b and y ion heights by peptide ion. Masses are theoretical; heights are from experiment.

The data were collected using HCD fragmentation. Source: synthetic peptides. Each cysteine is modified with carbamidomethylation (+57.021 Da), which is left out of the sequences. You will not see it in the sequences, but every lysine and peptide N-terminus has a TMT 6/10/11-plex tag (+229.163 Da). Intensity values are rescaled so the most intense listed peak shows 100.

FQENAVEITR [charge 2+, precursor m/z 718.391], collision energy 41
(175.12, 100) = y1,
(276.17, 18) = y2,
(377.24, 52) = b1,
(389.25, 42) = y3,
(505.30, 42) = b2,
(518.29, 11) = y4,
(617.36, 8) = y5,
(634.34, 40) = b3,
(688.40, 14) = y6,
(748.38, 74) = b4,
(802.44, 23) = y7,
(819.42, 80) = b5,
(918.49, 25) = b6,
(931.48, 9) = y8,
(1047.53, 22) = b7,
(1059.54, 10) = y9,
(1160.61, 1) = b8

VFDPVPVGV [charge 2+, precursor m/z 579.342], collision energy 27
(175.11, 4) = y2,
(274.18, 3) = y3,
(329.24, 3) = b1,
(371.23, 74) = y4,
(476.31, 2) = b2,
(591.33, 14) = b3,
(688.39, 9) = b4,
(787.46, 100) = b5,
(983.58, 3) = b7

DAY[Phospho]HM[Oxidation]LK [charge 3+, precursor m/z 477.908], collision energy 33
(318.70, 3) = y3(2+),
(345.20, 6) = b1,
(376.28, 43) = y1,
(387.23, 6) = y4(2+),
(398.67, 100) = b4(2+),
(416.23, 7) = b2,
(472.18, 24) = b5(2+),
(489.36, 51) = y2,
(528.72, 3) = b6(2+),
(544.26, 1) = y6(2+),
(636.40, 10) = y3,
(659.26, 16) = b3,
(796.32, 8) = b4

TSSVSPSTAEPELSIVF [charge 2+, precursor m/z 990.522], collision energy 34
(265.15, 4) = y2,
(331.22, 1) = b1,
(418.25, 2) = b2,
(505.28, 4) = b3,
(604.35, 14) = b4,
(691.38, 31) = b5,
(804.45, 2) = y7,
(875.47, 5) = b7,
(976.51, 10) = b8,
(1047.55, 18) = b9,
(1176.59, 100) = b10,
(1402.69, 5) = b12,
(1515.77, 2) = b13,
(1602.81, 2) = b14

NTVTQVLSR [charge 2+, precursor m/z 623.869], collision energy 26
(175.12, 82) = y1,
(262.15, 13) = y2,
(344.21, 51) = b1,
(375.24, 16) = y3,
(445.26, 33) = b2,
(474.30, 9) = y4,
(544.33, 45) = b3,
(602.36, 79) = y5,
(645.38, 21) = b4,
(703.41, 42) = y6,
(773.44, 75) = b5,
(802.48, 38) = y7,
(872.50, 100) = b6,
(903.53, 60) = y8,
(985.59, 54) = b7,
(1072.62, 56) = b8

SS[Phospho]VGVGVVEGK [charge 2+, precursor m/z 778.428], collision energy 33
(317.20, 47) = b1,
(376.28, 25) = y1,
(433.30, 98) = y2,
(484.20, 33) = b2,
(562.34, 56) = y3,
(583.27, 10) = b3,
(640.29, 20) = b4,
(661.41, 58) = y4,
(739.36, 41) = b5,
(760.48, 21) = y5,
(796.38, 11) = b6,
(817.50, 100) = y6,
(895.45, 16) = b7,
(916.57, 20) = y7,
(973.59, 68) = y8,
(994.52, 9) = b8,
(1072.66, 42) = y9,
(1123.56, 9) = b9

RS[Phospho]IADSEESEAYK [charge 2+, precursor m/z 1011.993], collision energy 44
(376.28, 100) = y1,
(386.27, 78) = b1,
(539.34, 59) = y2,
(610.38, 37) = y3,
(739.42, 11) = y4,
(826.45, 14) = y5,
(955.49, 6) = y6,
(1171.57, 12) = y8,
(1357.63, 4) = y10

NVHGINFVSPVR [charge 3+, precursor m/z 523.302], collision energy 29
(175.12, 10) = y1,
(290.67, 35) = b3(2+),
(319.18, 100) = b4(2+),
(344.21, 4) = b1,
(371.24, 8) = y3,
(375.73, 24) = b5(2+),
(432.75, 64) = b6(2+),
(443.28, 24) = b2,
(458.27, 43) = y4,
(506.28, 39) = b7(2+),
(555.82, 10) = b8(2+),
(557.34, 41) = y5,
(563.31, 2) = y10(2+),
(580.34, 17) = b3,
(599.33, 5) = b9(2+),
(637.36, 14) = b4,
(704.41, 32) = y6,
(750.45, 6) = b5,
(818.45, 67) = y7,
(864.49, 2) = b6,
(931.54, 6) = y8,
(988.56, 18) = y9

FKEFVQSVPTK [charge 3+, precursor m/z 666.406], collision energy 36
(287.69, 16) = y3(2+),
(367.75, 3) = b2(2+),
(376.28, 22) = y1,
(377.24, 2) = b1,
(432.27, 22) = b3(2+),
(477.32, 14) = y2,
(505.81, 30) = b4(2+),
(555.34, 23) = b5(2+),
(574.38, 100) = y3,
(619.37, 40) = b6(2+),
(662.89, 36) = b7(2+),
(673.44, 7) = y4,
(712.42, 8) = b8(2+),
(734.50, 1) = b2,
(760.48, 8) = y5,
(810.99, 1) = y10(2+),
(863.54, 2) = b3,
(888.54, 4) = y6,
(987.60, 1) = y7,
(1010.61, 3) = b4,
(1109.68, 3) = b5,
(1237.73, 2) = b6,
(1324.77, 3) = b7,
(1423.83, 1) = b8